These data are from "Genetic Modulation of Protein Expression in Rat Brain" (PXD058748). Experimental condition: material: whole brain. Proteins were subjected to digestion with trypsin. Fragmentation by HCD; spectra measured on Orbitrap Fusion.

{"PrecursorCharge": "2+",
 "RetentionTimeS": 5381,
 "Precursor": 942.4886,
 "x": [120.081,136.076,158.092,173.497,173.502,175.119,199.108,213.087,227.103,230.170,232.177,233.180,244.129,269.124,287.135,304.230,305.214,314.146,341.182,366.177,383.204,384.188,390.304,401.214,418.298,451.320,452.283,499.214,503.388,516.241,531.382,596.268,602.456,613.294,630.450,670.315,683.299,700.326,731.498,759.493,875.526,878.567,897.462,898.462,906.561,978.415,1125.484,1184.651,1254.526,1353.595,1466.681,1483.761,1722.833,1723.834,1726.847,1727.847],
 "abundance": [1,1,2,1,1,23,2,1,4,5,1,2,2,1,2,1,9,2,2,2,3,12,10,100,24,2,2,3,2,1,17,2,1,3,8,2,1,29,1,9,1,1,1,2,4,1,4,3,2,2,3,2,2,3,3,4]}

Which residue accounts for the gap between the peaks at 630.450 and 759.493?
The distance between the peaks is 129.043, which fits the residue mass of glutamate (E), 129.043.

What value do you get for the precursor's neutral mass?
Neutral mass = 2 × (m/z − 1.00728) = 1882.963 Da.

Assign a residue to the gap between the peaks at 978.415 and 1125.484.
The gap amounts to 147.069; the matching residue is phenylalanine (F) at residue mass 147.068.

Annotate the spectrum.
y1: 175.12
y3: 401.21
y4: 516.24
y5: 613.29
y6: 700.33
y8: 978.42
y9: 1125.48
y10: 1254.53
y11: 1353.60
y12: 1466.68
b1: 418.30
b2: 531.38
b3: 630.45
b4: 759.49
b5: 906.56
b7: 1184.65
b10: 1483.76
y1-17: 158.09
y2-17: 287.14
y3-18: 383.20
y3-17: 384.19
y4-17: 499.21
y5-17: 596.27
y6-17: 683.30
a1: 390.30
a2: 503.39
a3: 602.46
a4: 731.50
a5: 878.57
internal PE-28: 199.11
internal PD: 213.09
internal PE: 227.10
F immonium: 120.08
Y immonium: 136.08
tag ion: 305.21

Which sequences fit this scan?
[+304.2071]-LLVEFYDSPDPER, confident, 99%

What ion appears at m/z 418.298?
The peak at m/z 418.298 is b1: the first residue (L), charge 1+.

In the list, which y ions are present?
y1, y3, y4, y5, y6, y8, y9, y10, y11 and y12.

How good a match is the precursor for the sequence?
The deviation from the calculated m/z of 942.4891 is -0.6 ppm.